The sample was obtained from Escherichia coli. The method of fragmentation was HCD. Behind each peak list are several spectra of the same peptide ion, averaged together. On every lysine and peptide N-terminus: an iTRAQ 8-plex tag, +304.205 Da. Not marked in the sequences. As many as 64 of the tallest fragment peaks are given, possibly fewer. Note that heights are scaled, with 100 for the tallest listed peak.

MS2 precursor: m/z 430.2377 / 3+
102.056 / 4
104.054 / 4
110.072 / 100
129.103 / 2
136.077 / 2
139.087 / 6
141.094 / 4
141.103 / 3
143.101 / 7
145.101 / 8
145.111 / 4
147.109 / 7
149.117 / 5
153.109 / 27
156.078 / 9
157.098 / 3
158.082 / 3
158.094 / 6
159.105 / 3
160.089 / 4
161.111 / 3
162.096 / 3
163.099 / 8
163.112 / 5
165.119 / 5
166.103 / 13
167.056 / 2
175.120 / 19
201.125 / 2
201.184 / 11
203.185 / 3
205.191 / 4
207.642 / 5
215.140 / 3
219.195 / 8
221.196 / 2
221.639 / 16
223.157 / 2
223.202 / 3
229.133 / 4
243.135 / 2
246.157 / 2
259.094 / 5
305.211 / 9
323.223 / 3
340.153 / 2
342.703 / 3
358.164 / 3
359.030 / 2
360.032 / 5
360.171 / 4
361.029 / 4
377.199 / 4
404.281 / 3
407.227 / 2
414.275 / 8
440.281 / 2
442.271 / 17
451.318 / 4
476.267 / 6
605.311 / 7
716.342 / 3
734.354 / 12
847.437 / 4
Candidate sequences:
#1 HIEEVMAR, probability 99%
Formula: C48[13C]7H93N16[15N]O16S; Cleavages seen: 7 of 7; Taxon: Escherichia coli; Order taken from the database: none
Peak identities:
102.056 / 4 (immonium E)
104.054 / 4 (immonium M)
110.072 / 100 (immonium H)
129.103 / 2 (?)
136.077 / 2 (?)
139.087 / 6 (?)
141.094 / 4 (?)
141.103 / 3 (?)
143.101 / 7 (?)
145.101 / 8 (?)
145.111 / 4 (?)
147.109 / 7 (?)
149.117 / 5 (?)
153.109 / 27 (?)
156.078 / 9 (?)
157.098 / 3 (?)
158.082 / 3 (?)
158.094 / 6 (y1-NH3)
159.105 / 3 (?)
160.089 / 4 (?)
161.111 / 3 (?)
162.096 / 3 (?)
163.099 / 8 (?)
163.112 / 5 (?)
165.119 / 5 (?)
166.103 / 13 (?)
167.056 / 2 (?)
175.120 / 19 (y1)
201.125 / 2 (?)
201.184 / 11 (?)
203.185 / 3 (?)
205.191 / 4 (?)
207.642 / 5 (?)
215.140 / 3 (int. IE-CO)
219.195 / 8 (?)
221.196 / 2 (?)
221.639 / 16 (b1 2+)
223.157 / 2 (?)
223.202 / 3 (?)
229.133 / 4 (y2-NH3)
243.135 / 2 (int. IE)
246.157 / 2 (y2)
259.094 / 5 (int. EE)
305.211 / 9 (intact tag)
323.223 / 3 (?)
340.153 / 2 (int. EEV-H2O)
342.703 / 3 (b3 2+)
358.164 / 3 (int. EEV)
359.030 / 2 (?)
360.032 / 5 (?)
360.171 / 4 (y3-NH3)
361.029 / 4 (?)
377.199 / 4 (y3)
404.281 / 3 (?)
407.227 / 2 (b4 2+)
414.275 / 8 (a1)
440.281 / 2 (?)
442.271 / 17 (b1)
451.318 / 4 (?)
476.267 / 6 (y4)
605.311 / 7 (y5)
716.342 / 3 (y6-H2O)
734.354 / 12 (y6)
847.437 / 4 (y7)